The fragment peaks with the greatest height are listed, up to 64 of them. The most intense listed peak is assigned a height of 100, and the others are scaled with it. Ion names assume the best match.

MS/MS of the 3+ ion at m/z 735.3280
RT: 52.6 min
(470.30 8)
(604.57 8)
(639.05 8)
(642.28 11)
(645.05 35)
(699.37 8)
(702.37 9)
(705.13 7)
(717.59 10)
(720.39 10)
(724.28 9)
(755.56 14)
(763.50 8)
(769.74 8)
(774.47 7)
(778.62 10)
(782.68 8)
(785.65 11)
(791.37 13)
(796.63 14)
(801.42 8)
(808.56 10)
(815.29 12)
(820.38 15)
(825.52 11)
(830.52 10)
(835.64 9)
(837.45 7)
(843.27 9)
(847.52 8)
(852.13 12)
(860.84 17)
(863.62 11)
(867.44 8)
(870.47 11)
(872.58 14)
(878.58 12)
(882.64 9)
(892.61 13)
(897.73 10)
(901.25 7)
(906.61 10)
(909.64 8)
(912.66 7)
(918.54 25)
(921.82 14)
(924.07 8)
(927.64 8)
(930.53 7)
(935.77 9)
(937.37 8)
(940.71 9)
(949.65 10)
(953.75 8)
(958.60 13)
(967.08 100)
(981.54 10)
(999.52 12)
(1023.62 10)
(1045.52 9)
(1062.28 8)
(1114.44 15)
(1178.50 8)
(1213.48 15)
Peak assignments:
y3 +YC[+57.0215]K 470.30
y5 +GD 642.28
y6 +L 755.56
y7 +D 870.47
y8 +E 999.52
y9 +D 1114.44
y10 +V 1213.48
y13 2+ +YSK 796.63
y14 2+ +E 860.84
y15 2+ +D 918.54
y16 2+ +P 967.08
y16 3+ 645.05
y17 2+ +I 1023.62
b8 863.62
b17 2+ 949.65
y8-H2O 981.54
y15-H2O 2+ 909.64
Assignment: SAIPDEYSKVDEDLGDYC[+57.0215]K [99%]
PTMs: carbamidomethylation on C18
Elemental formula: C94H142N22O37S
Calculated monoisotopic mass: 2202.9627 Da
Backbone bonds with an ion: 14 of 18
From protein: 2',3'-cyclic-nucleotide 3'-phosphodiesterase (CNP, A0A6J0V362)
Location: 135-153
Species: Pogona vitticeps
Neutral mass: 2202.962 Da

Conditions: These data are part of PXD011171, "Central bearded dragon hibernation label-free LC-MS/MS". Biological source: Pogona vitticeps. The study profiles transcriptome and proteome changes across the hibernation season in a reptile, the central bearded dragon. Brain, heart and skeletal muscle were taken from three male animals per time point; proteomics compared late hibernation with 2 months post-arousal using label-free quantification. The peptides result from digestion with trypsin. Analysis was carried out on Orbitrap Fusion Lumos. MS2 resolution: low (0.5 m/z tolerance).